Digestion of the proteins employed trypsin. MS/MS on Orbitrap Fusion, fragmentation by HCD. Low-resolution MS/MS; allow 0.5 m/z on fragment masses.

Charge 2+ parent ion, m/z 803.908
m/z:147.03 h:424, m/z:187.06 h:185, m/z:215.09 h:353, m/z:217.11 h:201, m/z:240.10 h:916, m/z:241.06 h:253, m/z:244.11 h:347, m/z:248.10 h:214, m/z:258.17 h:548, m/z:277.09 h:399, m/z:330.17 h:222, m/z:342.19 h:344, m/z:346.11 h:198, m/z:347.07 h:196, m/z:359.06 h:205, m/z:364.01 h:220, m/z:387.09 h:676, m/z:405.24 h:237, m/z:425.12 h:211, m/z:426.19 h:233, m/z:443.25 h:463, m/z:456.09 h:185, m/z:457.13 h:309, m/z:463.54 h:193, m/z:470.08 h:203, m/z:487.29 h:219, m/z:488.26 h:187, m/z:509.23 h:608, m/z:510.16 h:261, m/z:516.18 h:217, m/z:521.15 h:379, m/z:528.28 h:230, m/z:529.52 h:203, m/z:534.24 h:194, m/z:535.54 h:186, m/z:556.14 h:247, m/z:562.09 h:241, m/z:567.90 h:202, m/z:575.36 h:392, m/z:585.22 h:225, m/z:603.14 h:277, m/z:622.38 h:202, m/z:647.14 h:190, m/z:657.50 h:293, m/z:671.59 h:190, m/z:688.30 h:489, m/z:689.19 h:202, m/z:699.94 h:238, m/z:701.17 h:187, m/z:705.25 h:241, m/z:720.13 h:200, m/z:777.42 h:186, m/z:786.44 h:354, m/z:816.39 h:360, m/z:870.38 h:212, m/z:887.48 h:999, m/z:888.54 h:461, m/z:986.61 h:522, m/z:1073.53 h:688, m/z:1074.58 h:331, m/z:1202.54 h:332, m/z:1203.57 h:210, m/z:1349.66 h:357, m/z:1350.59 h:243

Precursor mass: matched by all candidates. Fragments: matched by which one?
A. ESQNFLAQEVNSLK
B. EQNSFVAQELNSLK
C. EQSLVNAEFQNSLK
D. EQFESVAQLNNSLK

Answer: D
Matched b and y fragment ions: 5 for A, 5 for B, 6 for C and 14 for D.

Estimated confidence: 0.99
Assignments:
- y_1, 147.03
- b_2-H2O, 240.10
- b_2, 258.17
- y_3-NH3, 330.17
- b_3-H2O, 387.09
- b_3, 405.24
- y_4-H2O, 443.25
- b_4-H2O, 516.18
- y_10-H2O 2+, 528.28
- b_4, 534.24
- y_5, 575.36
- b_5-H2O, 603.14
- y_6, 688.30
- y_6 isotope, 689.19
- b_6, 720.13
- y_7, 816.39
- y_8-NH3, 870.38
- y_8, 887.48
- y_8 isotope, 888.54
- y_9, 986.61
- y_10, 1073.53
- y_10 isotope, 1074.58
- y_11, 1202.54
- y_11 isotope, 1203.57
- y_12, 1349.66
- y_12 isotope, 1350.59